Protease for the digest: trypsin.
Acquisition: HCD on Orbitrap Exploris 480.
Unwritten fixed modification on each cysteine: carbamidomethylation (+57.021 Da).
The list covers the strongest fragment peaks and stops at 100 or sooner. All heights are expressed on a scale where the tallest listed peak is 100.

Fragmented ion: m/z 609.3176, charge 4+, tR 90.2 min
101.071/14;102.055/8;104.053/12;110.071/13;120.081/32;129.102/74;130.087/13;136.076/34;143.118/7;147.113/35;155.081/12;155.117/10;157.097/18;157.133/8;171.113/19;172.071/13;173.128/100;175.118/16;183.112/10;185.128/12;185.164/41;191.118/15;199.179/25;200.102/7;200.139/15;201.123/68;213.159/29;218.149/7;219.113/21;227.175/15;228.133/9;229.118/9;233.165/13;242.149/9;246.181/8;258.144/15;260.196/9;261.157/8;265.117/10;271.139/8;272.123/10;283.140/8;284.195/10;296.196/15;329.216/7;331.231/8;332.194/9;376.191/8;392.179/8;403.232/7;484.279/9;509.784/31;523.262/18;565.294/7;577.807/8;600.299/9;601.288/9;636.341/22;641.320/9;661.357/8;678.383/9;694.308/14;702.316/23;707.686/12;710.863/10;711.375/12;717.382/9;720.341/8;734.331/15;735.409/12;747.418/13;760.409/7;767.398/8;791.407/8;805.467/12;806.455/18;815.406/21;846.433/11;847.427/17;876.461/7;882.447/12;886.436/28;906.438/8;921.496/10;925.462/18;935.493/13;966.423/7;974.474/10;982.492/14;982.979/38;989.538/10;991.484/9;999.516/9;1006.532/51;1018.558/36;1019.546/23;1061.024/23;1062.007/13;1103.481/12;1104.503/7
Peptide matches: {"LSIGVDSN[Deamidated]QNHLHPGSVLTSMVK": "favoured, 75%", "LSIGVDSNQN[Deamidated]HLHPGSVLTSMVK": "outside chance, 15%", "LSIGVDSNQ[Deamidated]NHLHPGSVLTSMVK": "outside chance, 5%"}
Measured neutral mass: 2433.241 Da
Matched peaks for the first candidate: 173.128 = a2, 129.102 = y1-H2O, 201.123 = b2, 982.979 = y18^2, 1018.558 = y10, 147.113 = y1, 509.784 = y10^2, 1061.024 = y20^2, 925.462 = y17^2, 258.144 = int SIG, 296.196 = b3-H2O, 101.071 = Q immonium, 130.087 = y1-NH3, 110.071 = H immonium, 104.053 = M immonium, 707.686 = y20^3, 974.474 = y18-NH3^2, 183.112 = b2-H2O, 921.496 = y9, 272.123 = int GVD, 678.383 = y6, 661.357 = y6-NH3, 246.181 = y2, 760.409 = y14^2, 565.294 = y5